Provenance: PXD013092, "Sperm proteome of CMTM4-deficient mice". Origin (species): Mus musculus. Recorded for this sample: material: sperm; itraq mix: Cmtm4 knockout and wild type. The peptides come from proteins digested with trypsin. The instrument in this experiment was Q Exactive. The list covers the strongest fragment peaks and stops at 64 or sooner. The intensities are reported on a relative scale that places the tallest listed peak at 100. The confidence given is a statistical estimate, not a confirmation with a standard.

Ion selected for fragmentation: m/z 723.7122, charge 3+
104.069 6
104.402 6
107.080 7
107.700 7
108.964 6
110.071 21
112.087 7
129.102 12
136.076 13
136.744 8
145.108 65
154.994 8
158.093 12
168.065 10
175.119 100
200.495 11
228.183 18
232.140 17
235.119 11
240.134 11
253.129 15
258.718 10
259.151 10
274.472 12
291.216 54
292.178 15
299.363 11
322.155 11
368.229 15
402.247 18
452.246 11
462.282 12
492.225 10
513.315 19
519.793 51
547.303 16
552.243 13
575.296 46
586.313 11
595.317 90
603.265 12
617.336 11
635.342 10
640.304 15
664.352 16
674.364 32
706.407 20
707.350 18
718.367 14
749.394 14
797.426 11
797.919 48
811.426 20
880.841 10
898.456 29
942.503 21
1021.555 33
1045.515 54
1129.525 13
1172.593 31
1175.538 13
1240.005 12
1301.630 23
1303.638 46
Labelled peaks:
* 112.087 = R-17 immonium
* 145.108 = cleaved tag
* 158.093 = y1-17
* 175.119 = y1
* 232.140 = y2
* 240.134 = int(PAA)
* 513.315 = y5
* 519.793 = y10^2
* 547.303 = a3
* 575.296 = b3
* 707.350 = b12^2
* 749.394 = y15^2
* 797.919 = y16^2
* 1021.555 = y10-17
Likeliest peptide: (ac)-MEK(itraq4)PAASTEPQGSRPALGR
Assignment confidence: fairly high
Calculated monoisotopic mass: 2168.1130 Da
Explained intensity: 34%
Backbone bonds with an ion: 7 of 18
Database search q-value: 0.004
Protein match: START domain-containing protein 10 (Stard10, Q9JMD3)
Location: 1-19
Taxon: Mus musculus
Observed mass: 2168.115 Da